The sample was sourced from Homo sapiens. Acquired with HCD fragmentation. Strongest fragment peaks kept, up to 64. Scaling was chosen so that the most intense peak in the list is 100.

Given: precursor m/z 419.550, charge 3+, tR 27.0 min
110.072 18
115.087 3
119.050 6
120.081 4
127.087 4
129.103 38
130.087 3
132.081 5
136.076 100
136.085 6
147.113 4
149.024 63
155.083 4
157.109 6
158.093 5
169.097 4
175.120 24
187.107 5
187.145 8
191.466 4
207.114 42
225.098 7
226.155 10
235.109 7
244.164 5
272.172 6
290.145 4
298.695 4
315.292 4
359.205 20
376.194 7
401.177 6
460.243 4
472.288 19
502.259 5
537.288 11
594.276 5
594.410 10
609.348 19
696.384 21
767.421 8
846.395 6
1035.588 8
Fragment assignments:
175.12,y_1
272.17,y_2
359.21,y_3
472.29,y_4
609.35,y_5
696.38,y_6
767.42,y_7
235.11,b_2
157.11,y_1-18
158.09,y_1-17
207.11,a_2
127.09,internal GP-28
155.08,internal GP
169.10,internal PA
225.10,internal SH
110.07,imm H
136.08,imm Y
Peptide candidates:
1. YATGPASHISPR (confidence 99%)
Formula: C55H85N17O17
Calculated mass: 1255.6309 Da
Bonds covered: 8 of 11
Species: Homo sapiens
Precursor neutral mass: 1255.628 Da
Residues the ladder does not order: Y1-A2, T3-P5